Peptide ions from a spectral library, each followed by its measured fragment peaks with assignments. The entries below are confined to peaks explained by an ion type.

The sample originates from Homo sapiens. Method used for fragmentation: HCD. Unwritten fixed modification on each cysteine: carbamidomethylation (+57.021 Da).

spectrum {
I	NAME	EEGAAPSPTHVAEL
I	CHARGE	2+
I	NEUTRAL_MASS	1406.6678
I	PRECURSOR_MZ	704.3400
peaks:
201.087=11.7 internal-AE
231.098=7.5 a2
241.082=20.6 b2-18
243.134=18.8 y2-18
259.092=8.2 b2
298.103=39.7 b3-18
316.114=6.9 b3
329.147=4.6 internal-EGAA
369.141=68.3 b4-18
387.151=7.5 b4
430.193=6.5 a5
435.235=4.7 internal-PTHV
440.178=22.6 b5-18
458.188=14.2 b5
520.253=6.8 internal-PSPTH
568.309=5.4 y5
619.320=23.1 internal-PSPTHV
635.314=6.2 internal-PTHVAE
766.410=20.4 y7
853.442=5.3 y8
932.484=9.8 y9-18
950.494=100.0 y9
1021.532=20.9 y10
1129.530=5.3 b12-18
1147.531=5.2 b12
1149.589=7.8 y12
}
Posterior probability: 0.99